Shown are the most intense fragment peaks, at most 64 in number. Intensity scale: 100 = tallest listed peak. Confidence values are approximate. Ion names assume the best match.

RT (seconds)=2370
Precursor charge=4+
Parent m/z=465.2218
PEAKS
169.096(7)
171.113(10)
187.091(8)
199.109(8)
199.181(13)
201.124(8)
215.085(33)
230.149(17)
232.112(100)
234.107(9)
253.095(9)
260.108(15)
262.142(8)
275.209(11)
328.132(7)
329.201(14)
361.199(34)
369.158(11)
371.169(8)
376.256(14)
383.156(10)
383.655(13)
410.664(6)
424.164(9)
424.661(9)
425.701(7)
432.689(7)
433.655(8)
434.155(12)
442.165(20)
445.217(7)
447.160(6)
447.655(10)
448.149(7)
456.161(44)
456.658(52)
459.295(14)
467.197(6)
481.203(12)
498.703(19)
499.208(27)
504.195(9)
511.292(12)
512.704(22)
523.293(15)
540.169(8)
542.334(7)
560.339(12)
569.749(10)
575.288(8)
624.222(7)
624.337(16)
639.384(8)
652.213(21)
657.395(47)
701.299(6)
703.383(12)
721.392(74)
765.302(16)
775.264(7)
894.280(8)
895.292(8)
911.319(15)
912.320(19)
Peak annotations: [(275.21, "y(2)"), (376.26, "y(3)"), (523.29, "y(4)"), (624.34, "y(5)"), (721.39, "y(6)"), (361.20, "y(6)^2"), (260.11, "b(2)"), (911.32, "b(7)"), (456.16, "b(7)^2"), (512.70, "b(8)^2"), (459.30, "y(4)-CH4SO"), (560.34, "y(5)-CH4SO"), (657.40, "y(6)-CH4SO"), (703.38, "y(6)-H2O"), (329.20, "y(6)-CH4SO^2"), (447.16, "b(7)-H2O^2"), (232.11, "a(2)"), (575.29, "PTM[Oxidation]TK internal")]
What it could be:
#1 C[Carbamidomethyl]VDDHM[Oxidation]HLIPTM[Oxidation]TKK | 0.99
Modifications: carbamidomethylation on C1, oxidation on M6 and oxidation on M12; Molecular formula: C77H128N22O25S3; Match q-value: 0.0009; Source protein: Protein FAM136A (FAM136A, Q96C01); Location: 114-128; Species: Homo sapiens; Precursor neutral mass: 1856.858 Da; Residues the ladder does not order: C1-V2, D3-H7

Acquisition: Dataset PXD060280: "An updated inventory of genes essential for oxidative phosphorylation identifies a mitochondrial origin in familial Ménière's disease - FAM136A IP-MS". Sample origin: Homo sapiens. Peptides were generated by digestion with trypsin. Fragment spectra were generated by HCD and measured on Orbitrap Exploris 480.